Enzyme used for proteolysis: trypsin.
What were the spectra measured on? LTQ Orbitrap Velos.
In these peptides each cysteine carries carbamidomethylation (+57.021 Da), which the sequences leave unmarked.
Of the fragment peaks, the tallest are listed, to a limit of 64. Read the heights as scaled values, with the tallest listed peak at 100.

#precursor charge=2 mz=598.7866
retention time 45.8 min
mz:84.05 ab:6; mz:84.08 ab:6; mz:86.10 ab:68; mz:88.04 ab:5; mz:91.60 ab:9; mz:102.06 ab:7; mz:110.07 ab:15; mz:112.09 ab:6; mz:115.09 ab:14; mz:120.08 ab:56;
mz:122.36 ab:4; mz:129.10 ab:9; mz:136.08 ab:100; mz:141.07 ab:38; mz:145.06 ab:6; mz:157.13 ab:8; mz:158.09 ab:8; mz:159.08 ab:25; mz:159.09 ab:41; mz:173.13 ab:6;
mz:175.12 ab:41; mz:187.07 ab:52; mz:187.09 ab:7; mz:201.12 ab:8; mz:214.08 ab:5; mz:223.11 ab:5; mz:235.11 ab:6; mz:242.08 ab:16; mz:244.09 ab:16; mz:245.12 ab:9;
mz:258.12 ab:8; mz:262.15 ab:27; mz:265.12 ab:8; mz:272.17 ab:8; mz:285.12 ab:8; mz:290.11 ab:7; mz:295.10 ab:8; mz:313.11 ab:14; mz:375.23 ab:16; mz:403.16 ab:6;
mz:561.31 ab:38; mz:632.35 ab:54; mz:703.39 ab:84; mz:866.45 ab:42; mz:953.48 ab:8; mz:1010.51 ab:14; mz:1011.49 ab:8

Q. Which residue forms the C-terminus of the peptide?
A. Arginine [R].

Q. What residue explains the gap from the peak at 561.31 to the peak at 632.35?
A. Delta = 71.04; match: alanine (A) (residue mass 71.04).

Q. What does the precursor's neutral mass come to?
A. First m/z − 1.00728, then × 2: 1195.559 Da.

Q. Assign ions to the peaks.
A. 175.12 is y1 +R, 262.15 is y2 +S, 375.23 is y3 +L, 561.31 is y4 +W, 632.35 is y5 +A, 703.39 is y6 +A, 866.45 is y7 +Y, 953.48 is y8 +S, 1010.51 is y9 +G, 187.07 is b2 +AD, 244.09 is b3 +G, 158.09 is y1-NH3, 245.12 is y2-NH3, 313.11 is b4-H2O, 159.08 is a2, 145.06 is int(GS), 173.13 is int(LS-CO), 201.12 is int(LS), 235.11 is int(YA), 258.12 is int(AW), 86.10 is Imm-L/I, 88.04 is Imm-D, 112.09 is Imm-R-NH3, 136.08 is Imm-Y, 159.09 is Imm-W

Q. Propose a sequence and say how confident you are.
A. ADGSYAAWLSR
Certainty: 0.99
Lower-ranked matches: none in contention

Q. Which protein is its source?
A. Complement C4-A (C4A, P0C0L4), residues 1062 to 1072; number of other genes with the same peptide: 1.

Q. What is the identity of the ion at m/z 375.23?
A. mz=375.23; ion=y3; description=the last 3 residues (LSR), charge 1+

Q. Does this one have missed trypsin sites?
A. None present.

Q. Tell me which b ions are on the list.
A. b2 and b3.